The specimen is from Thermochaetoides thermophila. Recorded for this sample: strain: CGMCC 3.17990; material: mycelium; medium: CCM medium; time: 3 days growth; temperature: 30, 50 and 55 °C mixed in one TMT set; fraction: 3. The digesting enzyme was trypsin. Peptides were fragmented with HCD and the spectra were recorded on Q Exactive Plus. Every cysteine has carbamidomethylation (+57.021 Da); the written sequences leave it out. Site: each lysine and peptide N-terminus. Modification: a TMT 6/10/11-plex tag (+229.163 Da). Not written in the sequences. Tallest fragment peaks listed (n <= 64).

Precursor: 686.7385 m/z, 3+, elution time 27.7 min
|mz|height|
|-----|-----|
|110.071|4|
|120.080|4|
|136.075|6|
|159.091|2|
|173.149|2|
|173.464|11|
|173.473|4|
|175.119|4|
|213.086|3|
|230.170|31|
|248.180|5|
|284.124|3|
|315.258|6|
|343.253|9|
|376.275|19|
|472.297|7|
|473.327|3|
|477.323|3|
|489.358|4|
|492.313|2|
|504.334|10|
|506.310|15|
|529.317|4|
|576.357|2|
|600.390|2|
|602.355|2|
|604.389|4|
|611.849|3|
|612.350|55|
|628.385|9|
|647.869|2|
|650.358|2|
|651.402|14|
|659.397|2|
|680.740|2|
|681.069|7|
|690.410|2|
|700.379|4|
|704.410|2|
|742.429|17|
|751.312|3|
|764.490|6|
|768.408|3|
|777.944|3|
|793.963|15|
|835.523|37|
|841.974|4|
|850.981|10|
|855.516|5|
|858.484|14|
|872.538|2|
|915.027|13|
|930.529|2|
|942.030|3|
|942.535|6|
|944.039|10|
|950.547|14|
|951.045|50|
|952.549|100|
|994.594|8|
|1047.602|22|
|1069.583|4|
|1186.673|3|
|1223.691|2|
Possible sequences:
- LEGVNIRPDALFQK | high, 99%
Calculated monoisotopic mass: 2057.2039 Da
Intensity explained: 56%
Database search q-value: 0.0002
From protein: Folylpolyglutamate synthase (CTHT_0073840, G0SHY7)
Protein positions: 261-274
Organism: Chaetomium thermophilum
Residues whose order the peaks leave open: none
Peak labels:
376.275: y1
504.334: y2
651.402: y3
764.490: y4
835.523: y5
950.547: y6
1047.602: y7
602.355: y8²⁺
793.963: y12²⁺
858.484: y13²⁺
343.253: b1
472.297: b2
529.317: b3
628.385: b4
742.429: b5
855.516: b6
506.310: b7²⁺
1223.691: b9
612.350: b9²⁺
647.869: b10²⁺
704.410: b11²⁺
777.944: b12²⁺
841.974: b13²⁺
1186.673: y8-NH3
994.594: b7-NH3
315.258: a1
600.390: a4
680.740: p-H2O³⁺
681.069: p-NH3³⁺
213.086: int PD
284.124: int PDA
120.080: imm F
230.170: cleaved tag